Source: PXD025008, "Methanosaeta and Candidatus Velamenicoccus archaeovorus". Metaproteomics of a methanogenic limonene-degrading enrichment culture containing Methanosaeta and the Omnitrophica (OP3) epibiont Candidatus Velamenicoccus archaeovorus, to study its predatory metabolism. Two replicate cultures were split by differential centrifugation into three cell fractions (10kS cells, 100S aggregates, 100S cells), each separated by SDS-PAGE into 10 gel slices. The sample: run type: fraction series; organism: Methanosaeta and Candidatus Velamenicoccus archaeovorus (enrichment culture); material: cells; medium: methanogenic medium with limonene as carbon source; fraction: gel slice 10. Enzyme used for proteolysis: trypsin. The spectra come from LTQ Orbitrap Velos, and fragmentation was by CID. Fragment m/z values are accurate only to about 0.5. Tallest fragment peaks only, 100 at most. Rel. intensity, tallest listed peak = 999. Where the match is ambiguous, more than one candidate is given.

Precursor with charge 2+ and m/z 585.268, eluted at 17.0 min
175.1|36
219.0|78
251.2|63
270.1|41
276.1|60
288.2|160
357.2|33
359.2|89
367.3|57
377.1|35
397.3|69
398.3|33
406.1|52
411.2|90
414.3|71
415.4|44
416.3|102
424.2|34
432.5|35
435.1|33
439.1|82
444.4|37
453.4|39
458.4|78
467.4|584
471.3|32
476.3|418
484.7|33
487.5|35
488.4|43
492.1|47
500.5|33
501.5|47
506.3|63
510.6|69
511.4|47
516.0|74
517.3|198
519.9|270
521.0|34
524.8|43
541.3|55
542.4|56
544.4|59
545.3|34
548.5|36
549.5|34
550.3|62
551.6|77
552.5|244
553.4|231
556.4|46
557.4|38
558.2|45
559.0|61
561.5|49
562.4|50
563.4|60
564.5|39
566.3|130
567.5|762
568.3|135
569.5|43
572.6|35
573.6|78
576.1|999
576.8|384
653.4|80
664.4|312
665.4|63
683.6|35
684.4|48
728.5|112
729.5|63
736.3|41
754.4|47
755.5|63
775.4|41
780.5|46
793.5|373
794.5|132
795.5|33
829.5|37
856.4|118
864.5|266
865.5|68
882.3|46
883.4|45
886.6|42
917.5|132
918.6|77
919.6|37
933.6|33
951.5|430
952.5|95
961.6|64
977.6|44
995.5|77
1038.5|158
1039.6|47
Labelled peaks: y1 = 175.1, y3 = 416.3, y4 = 517.3, y5 = 664.4, y6 = 793.5, y7 = 864.5, y8 = 951.5, y8^2 = 476.3, y9 = 1038.5, y9^2 = 519.9, b2 = 219.0, b4 = 377.1, b5 = 506.3, b6 = 653.4, b8 = 882.3, b9 = 995.5, y6-18 = 775.4, y8-18 = 933.6, y8-18^2 = 467.4, b4-18 = 359.2, b7-18 = 736.3, b3-18 or y2 = 288.2, precursor-18^2 = 576.1, y5 isotope = 665.4, y6 isotope = 794.5, y7 isotope = 865.5, y8 isotope = 952.5, y9 isotope = 1039.6
Peptide candidates:
1. MSSAEM[+15.9949]TQLR, probability 99%
Theoretical neutral mass: 1168.5216 Da
Intensity explained: 50%
Bond coverage: 9 of 9
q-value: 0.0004
Stretches of unproven order: none